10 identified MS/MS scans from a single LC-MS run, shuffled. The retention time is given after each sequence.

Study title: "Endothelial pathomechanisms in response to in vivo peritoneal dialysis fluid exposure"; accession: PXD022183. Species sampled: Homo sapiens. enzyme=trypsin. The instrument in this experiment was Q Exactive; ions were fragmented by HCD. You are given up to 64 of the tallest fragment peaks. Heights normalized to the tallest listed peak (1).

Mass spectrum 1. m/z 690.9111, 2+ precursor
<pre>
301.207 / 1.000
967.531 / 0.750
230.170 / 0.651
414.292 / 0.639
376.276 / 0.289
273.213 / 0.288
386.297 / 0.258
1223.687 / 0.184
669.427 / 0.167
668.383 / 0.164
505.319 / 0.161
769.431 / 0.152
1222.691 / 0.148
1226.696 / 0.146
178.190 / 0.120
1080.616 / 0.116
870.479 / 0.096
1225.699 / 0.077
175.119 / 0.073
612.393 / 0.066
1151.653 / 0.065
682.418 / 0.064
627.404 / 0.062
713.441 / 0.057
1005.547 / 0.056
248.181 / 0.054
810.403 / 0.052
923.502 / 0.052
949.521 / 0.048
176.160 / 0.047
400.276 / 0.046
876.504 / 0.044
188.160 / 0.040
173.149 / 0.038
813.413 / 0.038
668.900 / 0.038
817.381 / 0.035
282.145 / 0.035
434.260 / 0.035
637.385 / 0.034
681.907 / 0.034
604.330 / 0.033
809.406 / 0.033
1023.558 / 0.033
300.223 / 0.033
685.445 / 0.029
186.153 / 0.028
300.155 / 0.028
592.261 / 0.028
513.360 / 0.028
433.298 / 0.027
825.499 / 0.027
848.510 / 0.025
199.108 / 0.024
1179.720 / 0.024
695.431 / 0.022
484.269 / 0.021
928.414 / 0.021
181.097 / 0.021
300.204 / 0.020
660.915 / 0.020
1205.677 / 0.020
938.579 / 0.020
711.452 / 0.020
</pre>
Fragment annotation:
| m/z | ion |
|---|---|
| 376.276 | y(1) +K[+229.1629] |
| 505.319 | y(2) +E |
| 668.383 | y(3) +Y |
| 769.431 | y(4) +T |
| 870.479 | y(5) +T |
| 967.531 | y(6) +P |
| 484.269 | y(6)^2+ |
| 1080.616 | y(7) +L |
| 301.207 | b(1) +[+229.1629]-A |
| 414.292 | b(2) +L |
| 612.393 | b(4) +PT |
| 713.441 | b(5) +T |
| 876.504 | b(6) +Y |
| 1005.547 | b(7) +E |
| 949.521 | y(6)-18 |
| 695.431 | b(5)-18 |
| 273.213 | a(1) |
| 386.297 | a(2) |
| 685.445 | a(5) |
| 848.510 | a(6) |
| 681.907 | p-18^2+ |
| 181.097 | internal PT-18 |
| 199.108 | internal PT |
| 282.145 | internal PTT-18 |
| 300.155 | internal PTT |
| 592.261 | internal PTTYE |
| 230.170 | cleaved tag |
Proposed peptide: [+229.1629]-ALPTTYEK[+229.1629]
Match confidence: 99%
Eluted at 62.5 min

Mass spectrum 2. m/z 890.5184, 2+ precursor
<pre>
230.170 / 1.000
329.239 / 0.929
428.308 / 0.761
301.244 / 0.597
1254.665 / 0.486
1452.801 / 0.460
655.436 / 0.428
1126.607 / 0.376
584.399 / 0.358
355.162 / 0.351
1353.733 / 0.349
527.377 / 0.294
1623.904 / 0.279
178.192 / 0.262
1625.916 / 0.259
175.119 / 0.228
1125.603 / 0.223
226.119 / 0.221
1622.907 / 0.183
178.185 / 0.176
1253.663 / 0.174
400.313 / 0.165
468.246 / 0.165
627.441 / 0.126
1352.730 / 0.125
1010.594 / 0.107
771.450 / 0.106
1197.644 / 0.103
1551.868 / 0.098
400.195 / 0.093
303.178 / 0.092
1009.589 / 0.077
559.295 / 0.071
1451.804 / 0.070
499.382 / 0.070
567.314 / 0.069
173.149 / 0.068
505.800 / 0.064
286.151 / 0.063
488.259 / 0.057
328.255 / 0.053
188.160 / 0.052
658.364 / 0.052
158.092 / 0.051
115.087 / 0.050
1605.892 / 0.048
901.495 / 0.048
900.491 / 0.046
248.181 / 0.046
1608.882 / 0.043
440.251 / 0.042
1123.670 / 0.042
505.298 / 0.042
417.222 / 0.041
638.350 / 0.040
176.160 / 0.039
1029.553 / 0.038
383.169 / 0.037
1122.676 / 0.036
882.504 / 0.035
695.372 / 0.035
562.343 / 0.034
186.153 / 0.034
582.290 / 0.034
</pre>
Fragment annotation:
| m/z | ion |
|---|---|
| 175.119 | y(1) +R |
| 303.178 | y(2) +Q |
| 417.222 | y(3) +N |
| 488.259 | y(4) +A |
| 559.295 | y(5) +A |
| 658.364 | y(6) +V |
| 771.450 | y(7) +I |
| 900.491 | y(8) +E |
| 1125.603 | y(10) +PQ |
| 1253.663 | y(12) +GA |
| 1352.730 | y(13) +V |
| 1451.804 | y(14) +V |
| 329.239 | b(1) +[+229.1629]-V |
| 428.308 | b(2) +V |
| 527.377 | b(3) +V |
| 584.399 | b(4) +G |
| 655.436 | b(5) +A |
| 1009.589 | b(8) +PQE |
| 1122.676 | b(9) +I |
| 158.092 | y(1)-17 |
| 286.151 | y(2)-17 |
| 400.195 | y(3)-17 |
| 301.244 | a(1) |
| 400.313 | a(2) |
| 499.382 | a(3) |
| 627.441 | a(5) |
| 226.119 | internal PQ |
| 355.162 | internal PQE |
| 468.246 | internal PQEI |
| 567.314 | internal PQEIV |
| 638.350 | internal PQEIVA |
| 230.170 | cleaved tag |
| 901.495 | y(8) 13C |
| 1123.670 | b(9) 13C |
Proposed peptide: [+229.1629]-VVVGAPQEIVAANQR
Match confidence: 99%
Eluted at 72.2 min

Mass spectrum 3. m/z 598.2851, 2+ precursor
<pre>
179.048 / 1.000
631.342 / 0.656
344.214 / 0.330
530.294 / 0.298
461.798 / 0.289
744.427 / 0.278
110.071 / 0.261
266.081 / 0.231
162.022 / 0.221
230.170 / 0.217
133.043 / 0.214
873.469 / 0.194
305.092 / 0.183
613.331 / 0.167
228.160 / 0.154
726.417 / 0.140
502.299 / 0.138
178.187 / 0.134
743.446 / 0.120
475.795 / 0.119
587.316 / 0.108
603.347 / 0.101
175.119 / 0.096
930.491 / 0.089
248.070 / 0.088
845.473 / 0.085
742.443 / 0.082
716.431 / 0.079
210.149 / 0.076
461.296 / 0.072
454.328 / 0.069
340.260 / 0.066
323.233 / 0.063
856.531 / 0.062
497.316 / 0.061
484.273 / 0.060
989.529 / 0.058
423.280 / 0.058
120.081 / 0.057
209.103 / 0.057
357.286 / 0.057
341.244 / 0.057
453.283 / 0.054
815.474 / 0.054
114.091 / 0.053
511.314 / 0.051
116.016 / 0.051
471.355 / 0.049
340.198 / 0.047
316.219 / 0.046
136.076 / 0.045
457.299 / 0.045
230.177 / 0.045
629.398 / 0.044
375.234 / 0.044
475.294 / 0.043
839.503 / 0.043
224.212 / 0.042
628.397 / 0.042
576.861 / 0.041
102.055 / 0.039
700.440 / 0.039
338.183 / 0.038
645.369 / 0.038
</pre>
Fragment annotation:
| m/z | ion |
|---|---|
| 179.048 | y(1) +C[+57.0215] |
| 266.081 | y(2) +S |
| 344.214 | b(1) +[+229.1629]-N |
| 530.294 | b(2) +W |
| 631.342 | b(3) +T |
| 744.427 | b(4) +L |
| 873.469 | b(5) +E |
| 930.491 | b(6) +G |
| 248.070 | y(2)-18 |
| 305.092 | y(3)-18 |
| 613.331 | b(3)-18 |
| 726.417 | b(4)-18 |
| 316.219 | a(1) |
| 502.299 | a(2) |
| 603.347 | a(3) |
| 716.431 | a(4) |
| 845.473 | a(5) |
| 102.055 | imm(E) |
| 133.043 | imm(C(cam)) |
| 230.170 | cleaved tag |
Proposed peptide: [+229.1629]-NWTLEGSC[+57.0215]
Match confidence: 99%
Eluted at 73.0 min

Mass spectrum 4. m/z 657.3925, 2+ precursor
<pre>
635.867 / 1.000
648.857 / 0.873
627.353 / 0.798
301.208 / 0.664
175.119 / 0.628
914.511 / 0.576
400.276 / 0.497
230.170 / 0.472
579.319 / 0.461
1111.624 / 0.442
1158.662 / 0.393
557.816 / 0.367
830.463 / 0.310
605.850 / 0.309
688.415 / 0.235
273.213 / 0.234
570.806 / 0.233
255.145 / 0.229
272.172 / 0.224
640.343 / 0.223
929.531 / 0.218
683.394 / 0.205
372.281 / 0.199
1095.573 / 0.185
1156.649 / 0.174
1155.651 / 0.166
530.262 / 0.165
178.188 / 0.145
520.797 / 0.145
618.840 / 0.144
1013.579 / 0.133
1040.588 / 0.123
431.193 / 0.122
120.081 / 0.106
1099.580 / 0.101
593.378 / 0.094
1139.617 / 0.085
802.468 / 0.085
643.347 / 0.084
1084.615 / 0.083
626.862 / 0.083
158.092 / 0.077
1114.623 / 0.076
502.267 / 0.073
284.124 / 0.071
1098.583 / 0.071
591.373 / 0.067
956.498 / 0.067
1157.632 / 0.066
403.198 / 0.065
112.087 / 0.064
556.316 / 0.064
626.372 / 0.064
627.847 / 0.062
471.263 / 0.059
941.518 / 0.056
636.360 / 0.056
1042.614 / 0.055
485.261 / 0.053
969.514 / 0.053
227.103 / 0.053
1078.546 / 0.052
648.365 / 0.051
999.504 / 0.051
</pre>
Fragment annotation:
| m/z | ion |
|---|---|
| 175.119 | y(1) +R |
| 272.172 | y(2) +P |
| 688.415 | y(6) |
| 914.511 | y(8) +PE |
| 1013.579 | y(9) +V |
| 301.208 | b(1) +[+229.1629]-A |
| 400.276 | b(2) +V |
| 626.372 | b(4) +PE |
| 683.394 | b(5) +G |
| 830.463 | b(6) +F |
| 929.531 | b(7) +V |
| 1042.614 | b(8) +I |
| 158.092 | y(1)-17 |
| 255.145 | y(2)-17 |
| 273.213 | a(1) |
| 372.281 | a(2) |
| 802.468 | a(6) |
| 284.124 | internal PEG |
| 431.193 | internal PEGF |
| 530.262 | internal PEGFV |
| 643.347 | internal PEGFVI |
| 112.087 | imm(R-17) |
| 120.081 | imm(F) |
| 230.170 | cleaved tag |
Proposed peptide: [+229.1629]-AVPEGFVIPR
Match confidence: 99%
Eluted at 83.5 min

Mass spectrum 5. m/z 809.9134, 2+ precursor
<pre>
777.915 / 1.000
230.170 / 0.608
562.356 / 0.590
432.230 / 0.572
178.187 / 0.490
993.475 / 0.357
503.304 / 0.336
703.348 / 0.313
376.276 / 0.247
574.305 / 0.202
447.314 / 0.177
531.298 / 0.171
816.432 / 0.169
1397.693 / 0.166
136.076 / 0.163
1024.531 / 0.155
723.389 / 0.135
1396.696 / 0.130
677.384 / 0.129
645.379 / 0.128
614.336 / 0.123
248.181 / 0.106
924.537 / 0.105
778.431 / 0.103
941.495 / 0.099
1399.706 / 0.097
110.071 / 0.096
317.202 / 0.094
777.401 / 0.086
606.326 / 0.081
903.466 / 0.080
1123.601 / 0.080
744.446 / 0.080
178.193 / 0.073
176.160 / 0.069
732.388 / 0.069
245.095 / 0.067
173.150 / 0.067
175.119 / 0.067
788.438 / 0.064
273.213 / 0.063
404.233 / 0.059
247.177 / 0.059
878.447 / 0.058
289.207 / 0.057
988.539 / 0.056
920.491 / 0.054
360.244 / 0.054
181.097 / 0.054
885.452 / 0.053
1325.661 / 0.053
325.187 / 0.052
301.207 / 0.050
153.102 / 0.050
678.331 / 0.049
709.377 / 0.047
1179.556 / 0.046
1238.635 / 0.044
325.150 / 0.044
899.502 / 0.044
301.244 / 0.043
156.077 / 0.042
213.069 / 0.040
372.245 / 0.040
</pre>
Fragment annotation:
| m/z | ion |
|---|---|
| 376.276 | y(1) +K[+229.1629] |
| 562.356 | y(2) +W |
| 677.384 | y(3) +D |
| 778.431 | y(4) +T |
| 941.495 | y(5) +Y |
| 317.202 | b(1) +[+229.1629]-S |
| 432.230 | b(2) +D |
| 531.298 | b(3) +V |
| 678.331 | b(4) +M[+15.9949] |
| 1024.531 | y(6)-64 |
| 1123.601 | y(7)-64 |
| 1238.635 | y(8)-64 |
| 614.336 | b(4)-64 |
| 777.401 | b(5)-64 |
| 878.447 | b(6)-64 |
| 993.475 | b(7)-64 |
| 1179.556 | b(8)-64 |
| 289.207 | a(1) |
| 404.233 | a(2) |
| 503.304 | a(3) |
| 777.915 | p-64^2+ |
| 136.076 | imm(Y) |
| 230.170 | cleaved tag |
Proposed peptide: [+229.1629]-SDVM[+15.9949]YTDWK[+229.1629]
Match confidence: 99%
Eluted at 70.5 min

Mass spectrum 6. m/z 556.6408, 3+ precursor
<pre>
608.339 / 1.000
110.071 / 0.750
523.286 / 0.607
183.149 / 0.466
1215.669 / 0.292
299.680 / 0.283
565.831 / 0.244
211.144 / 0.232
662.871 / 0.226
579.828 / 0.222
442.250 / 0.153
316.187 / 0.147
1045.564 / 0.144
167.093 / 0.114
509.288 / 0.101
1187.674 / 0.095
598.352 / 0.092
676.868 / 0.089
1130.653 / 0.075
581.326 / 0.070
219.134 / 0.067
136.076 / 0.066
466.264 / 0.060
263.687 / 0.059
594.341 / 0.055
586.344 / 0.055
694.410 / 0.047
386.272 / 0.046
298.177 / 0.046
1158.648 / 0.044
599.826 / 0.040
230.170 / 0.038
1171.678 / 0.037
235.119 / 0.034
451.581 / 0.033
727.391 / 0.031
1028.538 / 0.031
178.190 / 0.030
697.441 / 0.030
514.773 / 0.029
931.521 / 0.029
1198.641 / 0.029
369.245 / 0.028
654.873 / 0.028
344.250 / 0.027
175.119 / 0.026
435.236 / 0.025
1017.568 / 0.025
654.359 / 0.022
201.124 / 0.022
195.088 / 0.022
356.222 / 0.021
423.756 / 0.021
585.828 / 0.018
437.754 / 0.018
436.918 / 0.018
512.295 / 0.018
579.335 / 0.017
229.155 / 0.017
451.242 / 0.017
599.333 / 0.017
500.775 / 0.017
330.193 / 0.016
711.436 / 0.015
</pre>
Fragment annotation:
| m/z | ion |
|---|---|
| 219.134 | y(2) +LS |
| 316.187 | y(3) +P |
| 386.272 | b(1) +[+229.1629]-R |
| 598.352 | b(3) +PD |
| 299.680 | b(3)^2+ |
| 711.436 | b(4) +L |
| 356.222 | b(4)^2+ |
| 437.754 | b(5)^2+ +Y |
| 931.521 | b(6) +G |
| 466.264 | b(6)^2+ |
| 1045.564 | b(7) +N |
| 523.286 | b(7)^2+ |
| 1158.648 | b(8) +L |
| 579.828 | b(8)^2+ |
| 1215.669 | b(9) +G |
| 608.339 | b(9)^2+ |
| 676.868 | b(10)^2+ +H |
| 201.124 | y(2)-18 |
| 298.177 | y(3)-18 |
| 435.236 | y(4)-18 |
| 581.326 | b(3)-17 |
| 694.410 | b(4)-17 |
| 1028.538 | b(7)-17 |
| 514.773 | b(7)-17^2+ |
| 1198.641 | b(9)-17 |
| 599.333 | b(9)-18^2+ |
| 599.826 | b(9)-17^2+ |
| 1017.568 | a(7) |
| 1130.653 | a(8) |
| 1187.674 | a(9) |
| 167.093 | internal GH-28 |
| 183.149 | internal PL-28 |
| 195.088 | internal GH |
| 211.144 | internal PL |
| 235.119 | internal HP |
| 110.071 | imm(H) |
| 136.076 | imm(Y) |
| 230.170 | cleaved tag |
Proposed peptide: [+229.1629]-RPDLYGNLGHPLS
Match confidence: 99%
Eluted at 64.9 min

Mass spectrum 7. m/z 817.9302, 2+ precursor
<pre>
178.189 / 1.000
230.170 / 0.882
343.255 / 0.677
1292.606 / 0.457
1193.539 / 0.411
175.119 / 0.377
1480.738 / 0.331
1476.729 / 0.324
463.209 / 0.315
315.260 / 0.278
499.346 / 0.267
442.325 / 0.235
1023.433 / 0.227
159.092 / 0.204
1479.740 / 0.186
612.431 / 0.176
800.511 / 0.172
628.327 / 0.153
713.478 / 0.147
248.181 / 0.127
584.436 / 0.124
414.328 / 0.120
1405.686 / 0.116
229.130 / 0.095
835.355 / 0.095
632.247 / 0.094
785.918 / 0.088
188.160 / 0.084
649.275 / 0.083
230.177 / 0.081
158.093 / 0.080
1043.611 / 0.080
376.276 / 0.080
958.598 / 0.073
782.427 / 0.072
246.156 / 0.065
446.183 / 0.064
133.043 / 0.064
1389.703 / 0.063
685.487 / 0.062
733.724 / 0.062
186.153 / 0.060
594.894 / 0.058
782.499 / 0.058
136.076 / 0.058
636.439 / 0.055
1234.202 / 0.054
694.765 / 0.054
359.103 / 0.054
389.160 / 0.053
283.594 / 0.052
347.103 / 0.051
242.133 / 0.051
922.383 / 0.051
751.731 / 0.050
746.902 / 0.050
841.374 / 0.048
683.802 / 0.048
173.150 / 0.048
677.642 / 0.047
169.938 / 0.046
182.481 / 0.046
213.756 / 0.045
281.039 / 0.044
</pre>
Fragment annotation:
| m/z | ion |
|---|---|
| 175.119 | y(1) +R |
| 246.156 | y(2) +A |
| 463.209 | y(4) +GC[+57.0215] |
| 649.275 | y(6) +GE |
| 835.355 | y(7) +W |
| 922.383 | y(8) +S |
| 1023.433 | y(9) +T |
| 1193.539 | y(11) +GI |
| 1292.606 | y(12) +V |
| 343.255 | b(1) +[+229.1629]-L |
| 442.325 | b(2) +V |
| 499.346 | b(3) +G |
| 612.431 | b(4) +I |
| 713.478 | b(5) +T |
| 800.511 | b(6) +S |
| 1043.611 | b(8) +WG |
| 1389.703 | b(11) +EGC[+57.0215] |
| 158.093 | y(1)-17 |
| 229.130 | y(2)-17 |
| 389.160 | y(3)-17 |
| 446.183 | y(4)-17 |
| 632.247 | y(6)-17 |
| 782.499 | b(6)-18 |
| 315.260 | a(1) |
| 414.328 | a(2) |
| 584.436 | a(4) |
| 685.487 | a(5) |
| 347.103 | internal EGC[+57.0215] |
| 133.043 | imm(C(cam)) |
| 159.092 | imm(W) |
| 230.170 | cleaved tag |
Proposed peptide: [+229.1629]-LVGITSWGEGC[+57.0215]AR
Match confidence: 99%
Eluted at 87.5 min

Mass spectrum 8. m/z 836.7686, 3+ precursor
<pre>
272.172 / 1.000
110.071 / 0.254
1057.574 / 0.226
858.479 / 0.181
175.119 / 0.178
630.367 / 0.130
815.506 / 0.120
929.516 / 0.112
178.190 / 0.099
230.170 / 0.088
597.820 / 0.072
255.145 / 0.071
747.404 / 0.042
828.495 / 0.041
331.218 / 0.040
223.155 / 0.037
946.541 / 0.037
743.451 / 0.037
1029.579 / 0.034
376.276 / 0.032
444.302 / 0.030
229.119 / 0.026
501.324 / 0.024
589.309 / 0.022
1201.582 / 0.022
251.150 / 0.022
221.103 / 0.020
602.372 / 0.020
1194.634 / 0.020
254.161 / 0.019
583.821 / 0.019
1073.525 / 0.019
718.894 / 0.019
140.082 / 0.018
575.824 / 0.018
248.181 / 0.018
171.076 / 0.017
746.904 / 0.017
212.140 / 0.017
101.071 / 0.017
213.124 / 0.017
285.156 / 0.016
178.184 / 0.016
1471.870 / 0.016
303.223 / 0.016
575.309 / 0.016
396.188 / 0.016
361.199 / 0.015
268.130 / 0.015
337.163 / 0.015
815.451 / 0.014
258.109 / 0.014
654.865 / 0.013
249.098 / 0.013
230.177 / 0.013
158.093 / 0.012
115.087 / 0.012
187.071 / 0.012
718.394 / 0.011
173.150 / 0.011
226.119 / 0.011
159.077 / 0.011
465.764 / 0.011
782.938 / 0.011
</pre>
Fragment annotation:
| m/z | ion |
|---|---|
| 175.119 | y(1) +R |
| 272.172 | y(2) +P |
| 1073.525 | y(10) |
| 1201.582 | y(11) +Q |
| 331.218 | b(1) +[+229.1629]-T |
| 444.302 | b(2) +L |
| 501.324 | b(3) +G |
| 630.367 | b(4) +E |
| 743.451 | b(5) +I |
| 858.479 | b(6) +D |
| 929.516 | b(7) +A |
| 1057.574 | b(8) +Q |
| 1194.634 | b(9) +H |
| 597.820 | b(9)^2+ |
| 718.394 | b(11)^2+ +IQ |
| 746.904 | b(12)^2+ +G |
| 158.093 | y(1)-17 |
| 254.161 | y(2)-18 |
| 255.145 | y(2)-17 |
| 589.309 | b(9)-17^2+ |
| 303.223 | a(1) |
| 602.372 | a(4) |
| 1029.579 | a(8) |
| 159.077 | internal GE-28 |
| 187.071 | internal GE |
| 223.155 | internal HI-28 |
| 229.119 | internal ID |
| 251.150 | internal HI |
| 258.109 | internal QE |
| 285.156 | internal QGV |
| 337.163 | internal AQH |
| 101.071 | imm(Q) |
| 110.071 | imm(H) |
| 230.170 | cleaved tag |
| 718.894 | b(11)^2+ 13C |
Proposed peptide: [+229.1629]-TLGEIDAQHIQGVQETATDPR
Match confidence: 99%
Eluted at 65.6 min

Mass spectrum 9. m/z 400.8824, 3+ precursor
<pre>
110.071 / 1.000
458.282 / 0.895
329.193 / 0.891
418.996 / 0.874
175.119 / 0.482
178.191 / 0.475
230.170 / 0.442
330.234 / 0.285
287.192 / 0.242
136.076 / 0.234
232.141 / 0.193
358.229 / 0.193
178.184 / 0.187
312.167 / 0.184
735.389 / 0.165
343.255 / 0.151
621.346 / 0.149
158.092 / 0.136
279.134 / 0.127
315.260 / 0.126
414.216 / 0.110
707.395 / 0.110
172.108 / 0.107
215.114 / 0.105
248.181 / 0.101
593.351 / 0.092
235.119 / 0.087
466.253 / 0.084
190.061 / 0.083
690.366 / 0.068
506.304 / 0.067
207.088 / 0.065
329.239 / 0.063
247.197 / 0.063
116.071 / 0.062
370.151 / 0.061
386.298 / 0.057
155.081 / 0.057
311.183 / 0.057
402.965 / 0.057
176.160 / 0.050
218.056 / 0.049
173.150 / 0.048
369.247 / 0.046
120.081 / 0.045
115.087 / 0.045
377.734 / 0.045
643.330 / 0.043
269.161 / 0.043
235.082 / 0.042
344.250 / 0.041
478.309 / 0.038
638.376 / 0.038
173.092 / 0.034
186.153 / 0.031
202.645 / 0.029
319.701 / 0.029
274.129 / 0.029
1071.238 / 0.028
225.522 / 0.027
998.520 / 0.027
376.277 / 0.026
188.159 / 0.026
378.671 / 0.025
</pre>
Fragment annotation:
| m/z | ion |
|---|---|
| 175.119 | y(1) +R |
| 232.141 | y(2) +G |
| 329.193 | y(3) +P |
| 466.253 | y(4) +H |
| 343.255 | b(1) +[+229.1629]-I |
| 458.282 | b(2) +D |
| 621.346 | b(3) +Y |
| 735.389 | b(4) +N |
| 158.092 | y(1)-17 |
| 215.114 | y(2)-17 |
| 311.183 | y(3)-18 |
| 312.167 | y(3)-17 |
| 315.260 | a(1) |
| 593.351 | a(3) |
| 707.395 | a(4) |
| 155.081 | internal PG |
| 235.119 | internal HP |
| 110.071 | imm(H) |
| 136.076 | imm(Y) |
| 230.170 | cleaved tag |
Proposed peptide: [+229.1629]-IDYNHPGR
Match confidence: 99%
Eluted at 36.8 min

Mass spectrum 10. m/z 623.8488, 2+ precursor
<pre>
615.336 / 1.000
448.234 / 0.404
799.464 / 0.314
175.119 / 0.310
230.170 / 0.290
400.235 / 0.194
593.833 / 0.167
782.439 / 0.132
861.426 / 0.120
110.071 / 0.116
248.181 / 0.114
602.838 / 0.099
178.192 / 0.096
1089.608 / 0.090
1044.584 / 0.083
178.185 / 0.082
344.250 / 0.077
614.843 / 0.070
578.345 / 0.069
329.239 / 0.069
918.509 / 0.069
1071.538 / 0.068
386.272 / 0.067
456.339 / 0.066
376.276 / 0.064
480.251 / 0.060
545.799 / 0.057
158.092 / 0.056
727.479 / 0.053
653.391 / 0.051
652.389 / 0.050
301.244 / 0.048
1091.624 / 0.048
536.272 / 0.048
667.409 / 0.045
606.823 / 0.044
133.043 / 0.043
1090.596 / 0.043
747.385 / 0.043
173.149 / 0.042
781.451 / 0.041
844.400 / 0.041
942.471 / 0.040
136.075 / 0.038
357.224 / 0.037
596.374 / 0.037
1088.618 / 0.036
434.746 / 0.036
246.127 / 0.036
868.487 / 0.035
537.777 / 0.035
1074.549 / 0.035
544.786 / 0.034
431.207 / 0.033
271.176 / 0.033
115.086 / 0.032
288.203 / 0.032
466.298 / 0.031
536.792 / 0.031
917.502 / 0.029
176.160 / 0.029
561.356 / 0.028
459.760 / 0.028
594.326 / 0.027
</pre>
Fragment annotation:
| m/z | ion |
|---|---|
| 175.119 | y(1) +R |
| 288.203 | y(2) +L |
| 448.234 | y(3) +C[+57.0215] |
| 747.385 | y(6) +LAD |
| 861.426 | y(7) +N |
| 386.272 | b(1) +[+229.1629]-R |
| 799.464 | b(5) |
| 400.235 | b(5)^2+ |
| 480.251 | b(6)^2+ +C[+57.0215] |
| 536.792 | b(7)^2+ +L |
| 158.092 | y(1)-17 |
| 271.176 | y(2)-17 |
| 431.207 | y(3)-17 |
| 844.400 | y(7)-17 |
| 596.374 | b(3)-17 |
| 667.409 | b(4)-17 |
| 781.451 | b(5)-18 |
| 782.439 | b(5)-17 |
| 942.471 | b(6)-17 |
| 614.843 | p-18^2+ |
| 615.336 | p-17^2+ |
| 133.043 | imm(C(cam)) |
| 230.170 | cleaved tag |
Proposed peptide: [+229.1629]-RNLADC[+57.0215]LR
Match confidence: 99%
Eluted at 46.7 min